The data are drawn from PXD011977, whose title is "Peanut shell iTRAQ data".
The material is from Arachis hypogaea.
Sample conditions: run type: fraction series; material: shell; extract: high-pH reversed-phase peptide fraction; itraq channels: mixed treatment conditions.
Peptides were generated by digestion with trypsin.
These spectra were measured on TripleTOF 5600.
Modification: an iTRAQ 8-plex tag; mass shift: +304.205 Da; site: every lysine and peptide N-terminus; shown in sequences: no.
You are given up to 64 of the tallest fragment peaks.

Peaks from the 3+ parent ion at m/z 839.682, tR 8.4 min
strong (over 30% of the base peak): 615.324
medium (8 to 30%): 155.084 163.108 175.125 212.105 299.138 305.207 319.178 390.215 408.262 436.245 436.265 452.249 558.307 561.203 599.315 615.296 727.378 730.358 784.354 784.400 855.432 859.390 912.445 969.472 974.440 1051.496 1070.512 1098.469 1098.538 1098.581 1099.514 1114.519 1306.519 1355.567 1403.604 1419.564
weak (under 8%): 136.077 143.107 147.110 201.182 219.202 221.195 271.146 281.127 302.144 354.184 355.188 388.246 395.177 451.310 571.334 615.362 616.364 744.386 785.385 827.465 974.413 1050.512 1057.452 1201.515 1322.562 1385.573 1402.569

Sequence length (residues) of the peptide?
It contains 23 residues.

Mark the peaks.
y(3) = 319.178; y(4) = 390.215; y(6) = 558.307; y(7) = 615.324; y(8) = 730.358; y(9) = 859.390; y(10) = 974.413; y(15) = 1419.564; b(1) = 436.245; b(2) = 599.315; b(3) = 727.378; b(4) = 784.400; b(5) = 855.432; b(6) = 912.445; b(7) = 969.472; b(8) = 1098.538; y(3)-NH3 = 302.144; y(11)-CH4SO = 1057.452; y(13)-CH4SO = 1201.515; y(15)-NH3 = 1402.569; a(1) = 408.262; internal PG = 155.084; internal PGG = 212.105; internal PGGS = 299.138; Y immonium = 136.077

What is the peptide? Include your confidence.
MYQGAGGEPGGSM[Oxidation]DEDGPAAGSR
Confidence: good

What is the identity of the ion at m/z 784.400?
At m/z 784.400 the ion is b(4), which denotes the first 4 residues (MYQG), charge 1+.

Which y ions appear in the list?
y3, y4, y6, y7, y8, y9, y10 and y15.